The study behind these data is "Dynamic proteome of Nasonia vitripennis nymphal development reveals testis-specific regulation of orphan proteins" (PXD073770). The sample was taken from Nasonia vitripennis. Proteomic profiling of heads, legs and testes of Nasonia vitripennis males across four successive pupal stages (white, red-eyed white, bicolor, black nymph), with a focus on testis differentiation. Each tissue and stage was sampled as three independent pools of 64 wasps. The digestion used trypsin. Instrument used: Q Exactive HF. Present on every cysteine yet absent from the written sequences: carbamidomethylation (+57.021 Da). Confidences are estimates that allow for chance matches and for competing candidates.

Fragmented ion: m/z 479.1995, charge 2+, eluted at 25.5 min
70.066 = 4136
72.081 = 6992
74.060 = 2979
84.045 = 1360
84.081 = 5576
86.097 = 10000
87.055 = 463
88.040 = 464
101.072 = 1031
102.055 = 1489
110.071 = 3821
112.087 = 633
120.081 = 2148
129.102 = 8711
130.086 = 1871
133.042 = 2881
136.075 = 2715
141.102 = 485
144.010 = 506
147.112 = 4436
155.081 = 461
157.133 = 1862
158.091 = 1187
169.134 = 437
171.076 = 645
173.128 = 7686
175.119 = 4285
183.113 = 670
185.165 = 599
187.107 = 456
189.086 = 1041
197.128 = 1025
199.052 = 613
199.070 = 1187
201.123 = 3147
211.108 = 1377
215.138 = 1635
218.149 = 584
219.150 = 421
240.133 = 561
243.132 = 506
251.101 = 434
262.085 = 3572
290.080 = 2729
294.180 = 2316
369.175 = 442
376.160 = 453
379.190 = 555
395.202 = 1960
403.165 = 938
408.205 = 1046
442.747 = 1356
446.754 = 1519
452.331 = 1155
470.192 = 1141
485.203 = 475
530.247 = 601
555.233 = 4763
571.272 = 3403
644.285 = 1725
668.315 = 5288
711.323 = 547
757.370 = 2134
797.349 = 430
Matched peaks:
y1 +R	175.119
y3 +GY	395.202
y4 +C	555.233
y5 +L	668.315
y6 +E	797.349
b2 +CE	290.080
b3 +L	403.165
y1-NH3	158.091
a1	133.042
a2	262.085
precursor-H2O(2+)	470.192
immonium E-H2O	84.045
immonium L/I	86.097
immonium E	102.055
immonium R-NH3	112.087
immonium Y	136.075
Sequences that fit: {"CELCGYR": 0.99}
Mods: only the fixed ones
Formula: C38H60N12O13S2
Error: +0.0 ppm
Share of listed intensity explained: 34%
Backbone bonds with an ion: 5 of 6
Measured neutral mass: 956.384 Da
Order not fixed by the main ion series: G5-Y6